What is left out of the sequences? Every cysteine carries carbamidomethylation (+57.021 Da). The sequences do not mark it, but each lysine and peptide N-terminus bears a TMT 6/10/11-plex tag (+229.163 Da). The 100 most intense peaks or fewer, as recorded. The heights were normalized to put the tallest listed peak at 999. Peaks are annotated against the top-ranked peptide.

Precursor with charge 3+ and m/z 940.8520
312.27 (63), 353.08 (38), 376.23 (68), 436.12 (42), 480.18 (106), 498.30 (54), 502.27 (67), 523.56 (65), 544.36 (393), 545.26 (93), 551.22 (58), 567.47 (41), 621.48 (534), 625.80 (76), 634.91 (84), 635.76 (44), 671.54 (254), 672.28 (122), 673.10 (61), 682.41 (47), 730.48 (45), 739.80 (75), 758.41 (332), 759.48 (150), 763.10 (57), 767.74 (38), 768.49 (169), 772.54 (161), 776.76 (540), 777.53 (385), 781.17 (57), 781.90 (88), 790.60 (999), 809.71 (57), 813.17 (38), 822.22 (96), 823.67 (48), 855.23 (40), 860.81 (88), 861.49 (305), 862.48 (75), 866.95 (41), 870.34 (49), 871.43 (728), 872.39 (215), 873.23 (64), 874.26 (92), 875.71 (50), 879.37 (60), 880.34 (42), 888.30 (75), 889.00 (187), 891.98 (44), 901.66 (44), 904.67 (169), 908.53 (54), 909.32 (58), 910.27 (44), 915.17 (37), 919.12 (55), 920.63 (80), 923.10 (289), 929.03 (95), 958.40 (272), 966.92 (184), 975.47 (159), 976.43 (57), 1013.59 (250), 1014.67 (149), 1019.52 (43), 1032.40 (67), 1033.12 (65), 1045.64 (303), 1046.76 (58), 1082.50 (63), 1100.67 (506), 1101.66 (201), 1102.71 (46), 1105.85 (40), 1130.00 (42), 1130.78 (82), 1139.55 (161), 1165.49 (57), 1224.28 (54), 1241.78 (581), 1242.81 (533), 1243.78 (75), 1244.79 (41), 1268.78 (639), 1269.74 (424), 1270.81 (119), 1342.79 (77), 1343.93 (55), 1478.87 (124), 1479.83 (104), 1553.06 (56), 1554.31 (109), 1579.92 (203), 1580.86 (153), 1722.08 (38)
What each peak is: 544.36 is y(3), 871.43 is y(6), 1045.64 is y(8), 1241.78 is y(10), 621.48 is y(10)(2+), 1342.79 is y(11), 672.28 is y(11)(2+), 1553.06 is y(13), 776.76 is y(13)(2+), 861.49 is y(15)(2+), 904.67 is y(16)(2+), 671.54 is b(5), 758.41 is b(6), 1013.59 is b(9), 1100.67 is b(10), 1268.78 is b(12), 634.91 is b(12)(2+), 1478.87 is b(14), 1579.92 is b(15), 790.60 is b(15)(2+), 975.47 is b(19)(2+), 1139.55 is b(22)(2+), 923.10 is b(18)-18(2+), 730.48 is a(6), 545.26 is y(3) 13C, 759.48 is b(6) 13C, 872.39 is y(6) 13C, 1014.67 is b(9) 13C, 1046.76 is y(8) 13C, 1101.66 is b(10) 13C, 1242.81 is y(10) 13C, 1269.74 is b(12) 13C, 1343.93 is y(11) 13C, 1479.83 is b(14) 13C, 1580.86 is b(15) 13C
What it could be:
1) TTPAASPSASPAPLTPVSSPTEPAK: confident, 99%
PTMs: only the fixed ones
Molecular formula: C119[13C]8H208N28[15N]2O41
Matched intensity: 67%
Cleavages seen: 10 of 24
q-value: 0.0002
Protein's organism: Paratrimastix pyriformis
Observed mass: 2819.534 Da
Order taken from the database: T1-A5, P7-A9, P11-A12, P13-L14, P16-V17, P20-E22, P23-K25

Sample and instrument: The sample material stems from Paratrimastix pyriformis. Conditions of this sample: material: cells; tmt channels: differential centrifugation subcellular fractions (LOPIT). Proteins were proteolysed with trypsin. Instrument: Orbitrap Fusion, CID. Fragment masses are of low resolution, good to about 0.5 m/z.